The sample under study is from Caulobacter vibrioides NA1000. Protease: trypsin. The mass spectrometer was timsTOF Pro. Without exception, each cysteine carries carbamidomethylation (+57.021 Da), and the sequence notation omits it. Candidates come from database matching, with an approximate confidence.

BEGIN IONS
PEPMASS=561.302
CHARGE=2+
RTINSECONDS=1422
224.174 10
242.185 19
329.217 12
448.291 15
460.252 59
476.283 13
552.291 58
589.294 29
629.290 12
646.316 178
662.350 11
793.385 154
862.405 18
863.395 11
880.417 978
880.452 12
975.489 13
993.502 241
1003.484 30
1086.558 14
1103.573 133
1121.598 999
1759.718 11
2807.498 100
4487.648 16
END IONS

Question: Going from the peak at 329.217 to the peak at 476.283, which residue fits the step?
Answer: The residue mass of phenylalanine (F) is 147.068, which matches the gap of 147.066.

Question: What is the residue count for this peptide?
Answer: 10 residues long.

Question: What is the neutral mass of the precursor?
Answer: 1120.589 Da, found by subtracting 1.00728 from the m/z and multiplying the difference by 2.

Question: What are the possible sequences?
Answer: KISFGEGVER (prob. 99%)

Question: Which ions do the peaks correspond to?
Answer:
- 224.174: b2-18
- 242.185: b2
- 329.217: b3
- 448.291: a4
- 460.252: y4
- 476.283: b4
- 552.291: p-18^2
- 589.294: y5
- 629.290: y6-17
- 646.316: y6
- 662.350: b6
- 793.385: y7
- 862.405: y8-18
- 863.395: y8-17
- 880.417: y8
- 975.489: y9-18
- 993.502: y9
- 1121.598: p

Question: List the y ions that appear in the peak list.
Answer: y4, y5, y6, y7, y8 and y9.

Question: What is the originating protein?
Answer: Large ribosomal subunit protein bL19 (rplS, P58167), residues 69 to 78.

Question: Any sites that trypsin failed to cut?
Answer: 1: after K1.

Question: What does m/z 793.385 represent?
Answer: Ion y7 is the peak at m/z 793.385: the last 7 residues (FGEGVER), charge 1+.